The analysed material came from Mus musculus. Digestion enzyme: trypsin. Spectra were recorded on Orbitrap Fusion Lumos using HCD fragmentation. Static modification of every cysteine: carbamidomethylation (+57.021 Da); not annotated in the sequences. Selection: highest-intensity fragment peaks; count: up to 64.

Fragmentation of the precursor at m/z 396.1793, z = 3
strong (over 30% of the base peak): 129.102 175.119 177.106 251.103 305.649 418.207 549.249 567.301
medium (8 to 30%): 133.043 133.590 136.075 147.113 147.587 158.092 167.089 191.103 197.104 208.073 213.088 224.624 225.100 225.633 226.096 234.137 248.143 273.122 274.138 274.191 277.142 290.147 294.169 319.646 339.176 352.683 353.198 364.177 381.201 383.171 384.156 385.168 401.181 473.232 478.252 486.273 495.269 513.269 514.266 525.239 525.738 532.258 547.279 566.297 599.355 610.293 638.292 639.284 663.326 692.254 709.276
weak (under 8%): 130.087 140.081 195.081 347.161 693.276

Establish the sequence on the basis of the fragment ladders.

The precursor ion (m/z 396.1793, charge 3+) has a neutral mass of 1185.516 Da.

In the y series, reading runs from the C-terminus and begins at water plus a proton (19.018):
y1 175.119: +156.101 = R
y2 290.147: +115.028 = D
y3 418.207: +128.060 = Q
y4 549.249: +131.042 = M
y5 709.276: +160.027 = C(+57.02)
From the last y ion up to MH+: 477.25 = a gap, left open

b ladder, starting at 1.007 for a proton, read from the N-terminus:
b2 294.169: +293.162 = a gap that could be H + R
b3 381.201: +87.032 = S
b4 478.252: +97.051 = P
b5 638.292: +160.040 = C(+57.02)

These singly charged ions give only part of the sequence: [gap 293.162]SPCMQDR.

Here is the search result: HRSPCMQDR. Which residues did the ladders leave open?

293.162: HR, 293.160 by calculation
The whole peptide comes to 1185.513 Da, against 1185.516 measured.

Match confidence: 99%
Labelled peaks:
133.043 imm(C(cam))
147.587 b2^2
158.092 y1-NH3
175.119 y1
191.103 b3^2
273.122 y2-NH3
277.142 b2-NH3
290.147 y2
294.169 b2
319.646 b5^2
353.198 a3
364.177 b3-NH3
381.201 b3
385.168 b6^2
401.181 y3-NH3
418.207 y3
478.252 b4
525.239 y8^2
525.738 y8^2 M+1
549.249 y4
610.293 a5
638.292 b5
692.254 y5-NH3
709.276 y5